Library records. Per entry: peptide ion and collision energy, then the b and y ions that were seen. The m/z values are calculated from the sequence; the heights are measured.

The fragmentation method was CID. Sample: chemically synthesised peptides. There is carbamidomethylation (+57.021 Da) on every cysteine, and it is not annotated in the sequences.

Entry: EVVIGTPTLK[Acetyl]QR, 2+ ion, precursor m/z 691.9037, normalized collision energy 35
229.118 / 5.0 "b2"
303.178 / 5.0 "y2"
328.187 / 17.0 "b3"
392.737 / 2.0 "y6^2+"
441.271 / 13.0 "b4"
443.261 / 1.0 "y7^2+"
471.772 / 1.0 "y8^2+"
473.283 / 10.0 "y3"
498.292 / 6.0 "b5"
528.314 / 17.0 "y9^2+"
577.848 / 23.0 "y10^2+"
586.367 / 3.0 "y4"
599.340 / 31.0 "b6"
627.382 / 1.0 "y11^2+"
784.468 / 100.0 "y6"
797.440 / 1.0 "b8"
885.515 / 20.0 "y7"
910.524 / 4.0 "b9"
942.537 / 75.0 "y8"
1055.621 / 20.0 "y9"
1080.630 / 5.0 "b10"
1154.689 / 2.0 "y10"
1208.688 / 3.0 "b11"

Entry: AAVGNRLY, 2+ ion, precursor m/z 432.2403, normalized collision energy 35
143.081 / 7.0 "b2"
182.081 / 26.0 "y1"
242.150 / 12.0 "b3"
285.161 / 2.0 "b6^2+"
295.165 / 4.0 "y2"
299.171 / 4.0 "b4"
341.703 / 8.0 "b7^2+"
361.203 / 100.0 "y6^2+"
396.722 / 4.0 "y7^2+"
413.214 / 3.0 "b5"
451.266 / 3.0 "y3"
565.309 / 11.0 "y4"
569.315 / 5.0 "b6"
622.331 / 57.0 "y5"
682.399 / 37.0 "b7"
721.399 / 28.0 "y6"

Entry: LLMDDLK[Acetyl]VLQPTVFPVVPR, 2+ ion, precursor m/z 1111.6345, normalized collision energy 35
371.240 / 3.0 "y3"
567.361 / 29.0 "y5"
570.332 / 1.0 "y10^2+"
701.354 / 1.0 "b6"
714.430 / 36.0 "y6"
813.498 / 2.0 "y7"
871.459 / 6.0 "b7"
914.546 / 2.0 "y8"
926.518 / 1.0 "b16^2+"
970.528 / 17.0 "b8"
1011.599 / 100.0 "y9"
1055.093 / 2.0 "y18^2+"
1083.612 / 21.0 "b9"
1139.657 / 32.0 "y10"
1211.670 / 38.0 "b10"
1252.741 / 29.0 "y11"
1351.810 / 13.0 "y12"
1409.771 / 1.0 "b12"
1508.839 / 10.0 "b13"
1521.915 / 4.0 "y13"
1655.908 / 11.0 "b14"
1852.029 / 2.0 "b16"
1951.097 / 6.0 "b17"

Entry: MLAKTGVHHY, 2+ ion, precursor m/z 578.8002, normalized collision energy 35
182.081 / 1.0 "y1"
245.132 / 19.6 "b2"
273.159 / 3.1 "b5^2+"
301.670 / 2.1 "b6^2+"
316.169 / 18.6 "b3"
319.140 / 51.6 "y2"
357.172 / 2.1 "y6^2+"
419.734 / 4.1 "b8^2+"
421.219 / 15.5 "y7^2+"
444.264 / 11.3 "b4"
456.199 / 18.6 "y3"
456.738 / 48.5 "y8^2+"
488.263 / 100.0 "b9^2+"
513.280 / 22.7 "y9^2+"
545.312 / 14.4 "b5"
555.267 / 16.5 "y4"
602.333 / 2.1 "b6"
612.289 / 28.9 "y5"
701.401 / 15.5 "b7"
713.337 / 72.2 "y6"
838.460 / 82.5 "b8"
841.432 / 22.7 "y7"
912.469 / 45.4 "y8"
975.519 / 2.1 "b9"
1025.553 / 5.2 "y9"

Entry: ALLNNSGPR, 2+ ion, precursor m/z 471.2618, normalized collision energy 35
175.119 / 1.0 "y1"
185.128 / 32.0 "b2"
272.172 / 11.0 "y2"
298.213 / 15.0 "b3"
329.193 / 22.0 "y3"
379.201 / 100.0 "y7^2+"
412.255 / 7.0 "b4"
416.225 / 19.0 "y4"
435.743 / 14.0 "y8^2+"
526.298 / 7.0 "b5"
530.268 / 21.0 "y5"
613.330 / 5.0 "b6"
644.311 / 68.0 "y6"
670.352 / 2.0 "b7"
757.395 / 91.0 "y7"

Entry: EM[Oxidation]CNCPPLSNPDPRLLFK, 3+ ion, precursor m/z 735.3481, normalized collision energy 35
387.255 / 15.0 "y6^2+"
493.295 / 18.0 "y8^2+"
550.317 / 17.0 "y9^2+"
551.159 / 10.0 "b4"
593.833 / 32.0 "y10^2+"
650.375 / 4.0 "y11^2+"
676.450 / 1.0 "y5"
698.901 / 13.0 "y12^2+"
711.190 / 2.0 "b5"
747.427 / 100.0 "y13^2+"
773.503 / 19.0 "y6"
827.443 / 23.0 "y14^2+"
884.464 / 12.0 "y15^2+"
955.932 / 4.0 "b16^2+"
964.479 / 17.0 "y16^2+"
985.583 / 2.0 "y8"

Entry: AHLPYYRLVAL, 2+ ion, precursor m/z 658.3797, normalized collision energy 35
203.139 / 1.0 "y2"
209.103 / 15.0 "b2"
322.187 / 42.0 "b3"
497.790 / 4.0 "y8^2+"
507.780 / 7.0 "b8^2+"
554.332 / 5.0 "y9^2+"
557.314 / 38.0 "b9^2+"
571.393 / 3.0 "y5"
582.303 / 3.0 "b5"
592.832 / 43.0 "b10^2+"
622.861 / 4.0 "y10^2+"
734.456 / 5.0 "y6"
745.367 / 3.0 "b6"
897.519 / 2.0 "y7"
994.572 / 100.0 "y8"
1014.552 / 2.0 "b8"
1107.656 / 27.0 "y9"
1113.620 / 6.0 "b9"

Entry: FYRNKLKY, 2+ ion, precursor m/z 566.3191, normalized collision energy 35
310.176 / 6.0 "y2"
311.139 / 1.0 "b2"
411.735 / 6.0 "b6^2+"
423.260 / 2.0 "y3"
467.240 / 8.0 "b3"
475.782 / 100.0 "b7^2+"
492.785 / 2.0 "y7^2+"
551.355 / 2.0 "y4"
709.378 / 10.0 "b5"
821.499 / 2.0 "y6"
822.462 / 25.0 "b6"
950.557 / 1.0 "b7"

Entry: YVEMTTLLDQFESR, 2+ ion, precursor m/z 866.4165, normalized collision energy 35
262.151 / 8.0 "y2"
263.139 / 2.0 "b2"
391.194 / 9.0 "y3"
392.182 / 10.0 "b3"
523.222 / 5.0 "b4"
538.262 / 25.0 "y4"
624.270 / 7.0 "b5"
666.321 / 19.0 "y5"
670.829 / 2.0 "y11^2+"
725.317 / 9.0 "b6"
735.351 / 13.0 "y12^2+"
781.348 / 100.0 "y6"
838.401 / 26.0 "b7"
894.432 / 93.0 "y7"
951.486 / 31.0 "b8"
1007.516 / 33.0 "y8"
1066.513 / 12.0 "b9"
1108.563 / 40.0 "y9"
1194.571 / 14.0 "b10"
1209.611 / 27.0 "y10"
1340.651 / 17.0 "y11"
1341.640 / 14.0 "b11"
1469.694 / 10.0 "y12"
1470.682 / 15.0 "b12"
1557.714 / 3.0 "b13"